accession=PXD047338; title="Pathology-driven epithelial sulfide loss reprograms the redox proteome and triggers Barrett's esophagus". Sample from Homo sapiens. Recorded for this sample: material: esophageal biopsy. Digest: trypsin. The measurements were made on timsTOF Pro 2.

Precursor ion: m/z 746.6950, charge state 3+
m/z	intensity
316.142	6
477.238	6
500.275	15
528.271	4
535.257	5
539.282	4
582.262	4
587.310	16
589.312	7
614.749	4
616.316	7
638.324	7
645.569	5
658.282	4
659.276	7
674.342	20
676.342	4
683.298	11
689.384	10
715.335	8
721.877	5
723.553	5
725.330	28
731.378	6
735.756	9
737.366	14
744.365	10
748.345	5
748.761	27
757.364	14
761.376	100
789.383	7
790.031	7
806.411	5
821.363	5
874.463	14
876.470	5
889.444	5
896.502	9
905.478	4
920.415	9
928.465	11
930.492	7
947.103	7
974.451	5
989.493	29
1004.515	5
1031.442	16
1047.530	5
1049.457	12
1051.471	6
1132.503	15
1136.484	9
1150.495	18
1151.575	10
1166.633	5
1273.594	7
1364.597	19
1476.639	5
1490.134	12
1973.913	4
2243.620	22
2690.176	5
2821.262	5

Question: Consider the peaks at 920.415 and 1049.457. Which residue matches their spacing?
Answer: The difference is 129.042, which corresponds to glutamate (E), residue mass 129.043.

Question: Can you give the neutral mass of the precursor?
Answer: Subtract 1.00728 from the m/z and multiply the result by 3: 2237.063 Da.

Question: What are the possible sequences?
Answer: EVYEHVYETVDISSSPEVR
Confidence in the match: secure, 99%
Runners-up: none found

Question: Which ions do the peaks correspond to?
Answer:
500.275	y4
587.310	y5
674.342	y6
761.376	y7
874.463	y8
989.493	y9
658.282	b5
757.364	b6
920.415	b7
1049.457	b8
1150.495	b9
1364.597	b11
744.365	y7-NH3
1031.442	b8-H2O
1132.503	b9-H2O

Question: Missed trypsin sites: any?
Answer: None were missed.

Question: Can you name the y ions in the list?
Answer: y4, y5, y6, y7, y8 and y9.

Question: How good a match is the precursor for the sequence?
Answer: The m/z calculates to 746.6902, so the error is +6.4 ppm.